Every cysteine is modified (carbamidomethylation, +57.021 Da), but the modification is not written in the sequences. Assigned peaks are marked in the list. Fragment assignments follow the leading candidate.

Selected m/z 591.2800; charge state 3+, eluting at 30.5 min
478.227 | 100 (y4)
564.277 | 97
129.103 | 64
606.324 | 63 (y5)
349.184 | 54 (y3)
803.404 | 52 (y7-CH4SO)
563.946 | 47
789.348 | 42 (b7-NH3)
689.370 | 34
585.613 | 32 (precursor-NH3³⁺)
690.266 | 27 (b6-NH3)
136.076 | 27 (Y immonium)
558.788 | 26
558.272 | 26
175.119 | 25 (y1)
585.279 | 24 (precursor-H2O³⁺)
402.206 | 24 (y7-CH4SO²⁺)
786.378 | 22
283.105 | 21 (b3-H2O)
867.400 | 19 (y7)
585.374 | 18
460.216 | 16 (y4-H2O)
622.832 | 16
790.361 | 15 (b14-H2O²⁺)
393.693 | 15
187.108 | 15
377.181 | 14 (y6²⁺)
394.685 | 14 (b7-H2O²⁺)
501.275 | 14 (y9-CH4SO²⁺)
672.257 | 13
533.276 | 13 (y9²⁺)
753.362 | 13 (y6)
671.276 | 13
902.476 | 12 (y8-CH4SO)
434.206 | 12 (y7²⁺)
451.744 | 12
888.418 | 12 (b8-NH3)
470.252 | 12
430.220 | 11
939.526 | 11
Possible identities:
1. QGDYKDVVNM[Oxidation]KESSR (very high)
Formula: C72H118N22O28S | Theoretical neutral mass: 1770.8207 Da | Bonds covered: 7 of 14 | Species: Homo sapiens | Residues the ladder does not order: Q1-D6

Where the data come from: The analysed material came from Homo sapiens. MS/MS fragmentation: HCD.